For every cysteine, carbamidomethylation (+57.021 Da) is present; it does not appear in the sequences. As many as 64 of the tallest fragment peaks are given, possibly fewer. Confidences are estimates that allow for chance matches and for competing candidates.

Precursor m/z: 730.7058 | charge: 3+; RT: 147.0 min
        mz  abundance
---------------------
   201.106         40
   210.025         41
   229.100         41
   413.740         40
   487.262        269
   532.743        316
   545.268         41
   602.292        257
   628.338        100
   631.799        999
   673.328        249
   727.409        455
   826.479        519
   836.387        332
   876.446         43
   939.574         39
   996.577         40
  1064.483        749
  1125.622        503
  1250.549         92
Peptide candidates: {"RAGTIEVVIGEPM(+15.99)YANGSGPR": "good"}
Monoisotopic mass: 2189.0899 Da; Precursor error: +2.6 ppm; Intensity explained: 33%; Cleavages seen: 6 of 20; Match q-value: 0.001; Order not shown by the fragments: R1-E6, P12-R21
Fragment ions:
413.74 b8++
628.34 b6
727.41 b7
826.48 b8
939.57 b9
996.58 b10
1125.62 b11

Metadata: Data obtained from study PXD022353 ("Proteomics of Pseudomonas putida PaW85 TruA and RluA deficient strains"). The sample comes from Pseudomonas putida KT2440. Experimental condition: strain: PaW85 (KT2440 isogenic); material: whole cells; genotype: wild type; medium: M9 glucose + casamino acids; time: mid-log phase. The sample was digested using trypsin. The peptides were measured on LTQ Orbitrap XL.